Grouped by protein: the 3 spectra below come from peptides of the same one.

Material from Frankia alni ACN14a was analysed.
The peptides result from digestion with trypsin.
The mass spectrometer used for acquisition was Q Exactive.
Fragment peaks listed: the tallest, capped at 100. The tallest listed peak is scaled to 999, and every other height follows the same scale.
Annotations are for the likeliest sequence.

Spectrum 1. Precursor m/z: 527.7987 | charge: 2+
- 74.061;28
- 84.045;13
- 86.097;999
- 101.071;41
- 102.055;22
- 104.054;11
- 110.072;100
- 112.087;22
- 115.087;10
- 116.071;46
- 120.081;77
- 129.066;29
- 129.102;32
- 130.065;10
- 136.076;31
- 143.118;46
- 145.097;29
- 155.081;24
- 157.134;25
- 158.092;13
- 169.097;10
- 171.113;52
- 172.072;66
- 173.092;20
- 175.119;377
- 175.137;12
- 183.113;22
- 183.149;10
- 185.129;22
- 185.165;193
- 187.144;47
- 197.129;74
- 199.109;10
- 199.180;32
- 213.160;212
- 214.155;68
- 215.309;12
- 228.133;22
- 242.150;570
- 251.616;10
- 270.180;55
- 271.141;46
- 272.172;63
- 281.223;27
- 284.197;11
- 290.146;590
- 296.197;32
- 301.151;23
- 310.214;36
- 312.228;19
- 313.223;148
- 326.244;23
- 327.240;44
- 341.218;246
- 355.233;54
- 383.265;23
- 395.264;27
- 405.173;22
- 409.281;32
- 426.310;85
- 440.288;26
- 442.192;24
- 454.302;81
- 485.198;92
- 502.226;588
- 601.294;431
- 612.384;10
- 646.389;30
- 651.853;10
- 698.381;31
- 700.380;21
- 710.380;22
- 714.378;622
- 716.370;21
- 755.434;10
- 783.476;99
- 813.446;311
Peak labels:
- 175.119: y1 +R
- 290.146: y2 +D
- 405.173: y3 +D
- 502.226: y4 +P
- 601.294: y5 +V
- 301.151: y5 2+
- 714.378: y6 +L
- 813.446: y7 +V
- 129.066: b2 +AG
- 242.150: b3 +I
- 341.218: b4 +V
- 454.302: b5 +L
- 158.092: y1-NH3
- 485.198: y4-NH3
- 101.071: a2
- 214.155: a3
- 313.223: a4
- 426.310: a5
- 143.118: int(GI-CO)
- 171.113: int(GI)
- 185.165: int(IV-CO)
- 197.129: int(VP)
- 213.160: int(IV)
- 270.180: int(GIV)
- 310.214: int(LVP)
- 312.228: int(VLV)
- 326.244: int(IVL)
- 383.265: int(GIVL)
- 409.281: int(VLVP)
- 86.097: Imm-L/I
- 112.087: Imm-R-NH3
Candidate peptides:
1. AGIVLVPDDR	99%

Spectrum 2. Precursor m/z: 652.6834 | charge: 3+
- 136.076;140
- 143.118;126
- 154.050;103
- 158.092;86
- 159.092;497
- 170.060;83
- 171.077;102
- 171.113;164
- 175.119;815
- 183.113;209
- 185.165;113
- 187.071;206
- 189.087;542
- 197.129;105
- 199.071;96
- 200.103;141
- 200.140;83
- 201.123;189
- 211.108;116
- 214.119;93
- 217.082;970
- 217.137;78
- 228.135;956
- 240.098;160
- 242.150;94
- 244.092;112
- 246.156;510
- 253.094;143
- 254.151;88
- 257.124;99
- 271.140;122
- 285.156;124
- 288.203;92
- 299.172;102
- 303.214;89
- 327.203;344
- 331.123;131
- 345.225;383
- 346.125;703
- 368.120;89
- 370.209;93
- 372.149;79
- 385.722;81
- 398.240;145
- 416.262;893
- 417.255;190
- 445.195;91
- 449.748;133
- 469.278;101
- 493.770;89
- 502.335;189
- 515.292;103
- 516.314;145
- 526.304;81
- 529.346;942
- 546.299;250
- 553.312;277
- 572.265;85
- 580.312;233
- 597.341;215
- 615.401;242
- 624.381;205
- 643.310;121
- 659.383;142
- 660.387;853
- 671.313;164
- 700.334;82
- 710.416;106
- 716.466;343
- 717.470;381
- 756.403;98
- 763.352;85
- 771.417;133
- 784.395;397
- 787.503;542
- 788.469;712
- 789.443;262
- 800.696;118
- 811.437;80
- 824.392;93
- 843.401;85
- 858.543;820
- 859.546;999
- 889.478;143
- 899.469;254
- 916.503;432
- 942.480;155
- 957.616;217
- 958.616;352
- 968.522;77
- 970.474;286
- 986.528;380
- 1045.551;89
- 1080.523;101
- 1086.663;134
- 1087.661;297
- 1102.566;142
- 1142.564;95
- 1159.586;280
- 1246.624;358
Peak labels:
- 175.119: y1 +R
- 246.156: y2 +A
- 345.225: y3 +V
- 416.262: y4 +A
- 529.346: y5 +L
- 660.387: y6 +M
- 916.503: y8 +QQ
- 1045.551: y9 +E
- 1102.566: y10 +G
- 1159.586: y11 +G
- 1246.624: y12 +S
- 228.135: b2 +LN
- 327.203: b3 +V
- 398.240: b4 +A
- 469.278: b5 +A
- 526.304: b6 +G
- 597.341: b7 +A
- 710.416: b8 +L
- 158.092: y1-NH3
- 771.417: y7-NH3
- 1142.564: y11-NH3
- 211.108: b2-NH3
- 580.312: b7-NH3
- 200.140: a2
- 200.103: int(AAG)
- 242.150: int(VAA)
- 244.092: int(GGE)
- 271.140: int(AAGA)
- 285.156: int(NVA)
- 299.172: int(VAAG)
- 331.123: int(SGGE)
- 372.149: int(GGEQ)
Candidate peptides:
1. LNVAAGALSGGEQQMLAVAR	99%
Probable co-eluting peptide: SEEVAATLTLLR (2+), giving b2 217.082, y2 288.203, b3 346.125, b4 445.195, y4 502.335, y6 716.466, y7 787.503, y8 858.543, y9 957.616

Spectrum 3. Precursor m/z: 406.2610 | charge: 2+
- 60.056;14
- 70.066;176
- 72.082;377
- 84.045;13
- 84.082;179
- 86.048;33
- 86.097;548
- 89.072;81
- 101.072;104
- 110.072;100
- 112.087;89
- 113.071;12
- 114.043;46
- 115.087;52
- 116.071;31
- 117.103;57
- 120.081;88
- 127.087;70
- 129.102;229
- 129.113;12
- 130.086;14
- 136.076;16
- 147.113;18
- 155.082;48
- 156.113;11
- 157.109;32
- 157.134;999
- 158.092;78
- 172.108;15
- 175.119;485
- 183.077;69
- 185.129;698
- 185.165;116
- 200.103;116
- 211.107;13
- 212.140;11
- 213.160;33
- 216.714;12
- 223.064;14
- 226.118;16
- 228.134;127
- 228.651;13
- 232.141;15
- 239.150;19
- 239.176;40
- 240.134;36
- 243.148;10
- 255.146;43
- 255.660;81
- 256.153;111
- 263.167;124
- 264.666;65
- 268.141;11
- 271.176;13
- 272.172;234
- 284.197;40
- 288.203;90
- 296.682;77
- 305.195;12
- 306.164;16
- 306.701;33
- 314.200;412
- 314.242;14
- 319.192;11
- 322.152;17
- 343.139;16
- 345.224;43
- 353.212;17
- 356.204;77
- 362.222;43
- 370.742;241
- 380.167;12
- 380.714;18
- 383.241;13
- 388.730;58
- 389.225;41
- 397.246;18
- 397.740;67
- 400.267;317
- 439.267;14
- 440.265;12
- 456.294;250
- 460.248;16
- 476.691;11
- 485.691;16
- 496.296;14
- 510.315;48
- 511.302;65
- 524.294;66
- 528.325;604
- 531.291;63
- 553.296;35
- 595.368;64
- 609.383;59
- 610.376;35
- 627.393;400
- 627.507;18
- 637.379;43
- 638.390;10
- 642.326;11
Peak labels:
- 175.119: y1 +R
- 272.172: y2 +P
- 400.267: y3 +K
- 528.325: y4 +Q
- 264.666: y4 2+
- 627.393: y5 +V
- 314.200: y5 2+
- 370.742: y6 2+ +L
- 185.129: b2 +AL
- 284.197: b3 +V
- 157.109: y1-H2O
- 158.092: y1-NH3
- 255.146: y2-NH3
- 383.241: y3-NH3
- 510.315: y4-H2O
- 511.302: y4-NH3
- 256.153: y4-NH3 2+
- 157.134: a2
- 185.165: int(LV-CO)
- 213.160: int(LV)
- 228.134: int(VQ)
- 70.066: Imm-P
- 72.082: Imm-V
- 84.045: Imm-Q-NH3
- 84.082: Imm-K-NH3
- 86.097: Imm-L/I
- 101.072: Imm-Q
- 112.087: Imm-R-NH3
- 129.113: Imm-R
Candidate peptides:
1. ALVQKPR	99%

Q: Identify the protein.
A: ABC transport protein, ATP-binding component (FRAAL3531, Q0RJY6).

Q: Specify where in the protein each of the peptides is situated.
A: AGIVLVPDDR (94-103), LNVAAGALSGGEQQMLAVAR (140-159), ALVQKPR (160-166).

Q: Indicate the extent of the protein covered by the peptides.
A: Out of 254 residues, 37; that is 15%.